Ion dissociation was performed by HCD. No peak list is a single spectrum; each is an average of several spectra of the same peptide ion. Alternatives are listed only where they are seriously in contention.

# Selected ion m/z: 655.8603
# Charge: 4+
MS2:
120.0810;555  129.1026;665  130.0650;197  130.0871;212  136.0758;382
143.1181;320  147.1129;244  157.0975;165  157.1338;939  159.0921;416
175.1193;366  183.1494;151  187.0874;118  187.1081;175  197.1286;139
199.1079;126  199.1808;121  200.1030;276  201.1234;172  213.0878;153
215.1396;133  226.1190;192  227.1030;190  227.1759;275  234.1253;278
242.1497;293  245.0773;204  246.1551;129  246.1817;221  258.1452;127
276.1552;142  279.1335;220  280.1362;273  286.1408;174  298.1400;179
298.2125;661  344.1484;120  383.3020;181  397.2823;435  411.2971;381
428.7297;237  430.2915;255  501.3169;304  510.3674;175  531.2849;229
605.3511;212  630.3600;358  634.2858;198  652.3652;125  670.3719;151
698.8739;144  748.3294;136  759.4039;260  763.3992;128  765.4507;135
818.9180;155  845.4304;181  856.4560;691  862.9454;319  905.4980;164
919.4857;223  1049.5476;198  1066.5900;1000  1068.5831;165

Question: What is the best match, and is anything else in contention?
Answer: AIGIDVTLLAQESDKPLPEEAALAR 90%; alternatively AVGIEVTLLAQESDKPLPEEAALAR 5%

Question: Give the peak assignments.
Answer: a(2) 157.13, y(1) 175.12, b(3) 242.15, y(2) 246.16, int GID 286.14, int LLA 298.21, y(8)^2+ 428.73, y(5) 501.32, y(6) 630.36, b(7)-18 652.37, b(7) 670.37, y(13)^2+ 698.87, y(7) 759.40, y(14)^2+ 763.40, b(8)-18 765.45, y(15)-17^2+ 818.92, y(8) 856.46, y(16)^2+ 862.95, y(17)^2+ 919.49, y(10)-17 1049.55, y(10) 1066.59

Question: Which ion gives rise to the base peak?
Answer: m/z 1066.5900 is y(10): the last 10 residues (PLPEEAALAR), charge 1+.

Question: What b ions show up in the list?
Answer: b3 and b7.